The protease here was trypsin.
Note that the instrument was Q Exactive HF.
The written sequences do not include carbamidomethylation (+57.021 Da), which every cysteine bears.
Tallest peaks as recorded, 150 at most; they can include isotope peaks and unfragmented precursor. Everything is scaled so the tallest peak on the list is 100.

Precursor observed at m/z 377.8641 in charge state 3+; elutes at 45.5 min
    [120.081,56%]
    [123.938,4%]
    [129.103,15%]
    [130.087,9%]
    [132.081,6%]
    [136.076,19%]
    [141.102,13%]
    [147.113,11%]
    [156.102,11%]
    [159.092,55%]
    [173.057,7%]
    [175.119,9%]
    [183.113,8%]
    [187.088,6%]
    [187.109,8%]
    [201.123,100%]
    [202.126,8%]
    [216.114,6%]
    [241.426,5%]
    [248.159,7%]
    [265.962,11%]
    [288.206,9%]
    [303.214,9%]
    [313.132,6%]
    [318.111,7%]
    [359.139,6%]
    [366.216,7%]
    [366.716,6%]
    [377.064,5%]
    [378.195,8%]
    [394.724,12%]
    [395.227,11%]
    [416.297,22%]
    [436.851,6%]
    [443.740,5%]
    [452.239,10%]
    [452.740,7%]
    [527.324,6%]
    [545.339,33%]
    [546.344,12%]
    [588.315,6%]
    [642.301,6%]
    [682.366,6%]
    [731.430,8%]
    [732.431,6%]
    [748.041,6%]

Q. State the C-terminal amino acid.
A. Lysine (K).

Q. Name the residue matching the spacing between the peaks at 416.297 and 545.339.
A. The residue matching the gap of 129.042 is glutamate (E), residue mass 129.043.

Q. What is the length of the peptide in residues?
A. Residue count: 9.

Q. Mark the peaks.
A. 147.113 y1 +K, 303.214 y2 +R, 416.297 y3 +L, 545.339 y4 +E, 731.430 y5 +W, 366.216 y5++, 394.724 y6++ +G, 452.239 y7++ +D, 129.103 y1-H2O, 130.087 y1-NH3, 527.324 y4-H2O, 201.123 a2, 173.057 int. DG, 159.092 Imm-W, 202.126 a2 isotope, 366.716 y5++ isotope, 395.227 y6++ isotope, 452.740 y7++ isotope, 546.344 y4 isotope, 732.431 y5 isotope

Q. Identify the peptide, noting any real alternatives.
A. DLDGWELRK 99%

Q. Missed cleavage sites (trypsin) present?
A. Cleavage did not occur after R8; the total is 1.

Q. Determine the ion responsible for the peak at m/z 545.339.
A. The peak at m/z 545.339 comes from y4, that is, the last 4 residues (ELRK), charge 1+.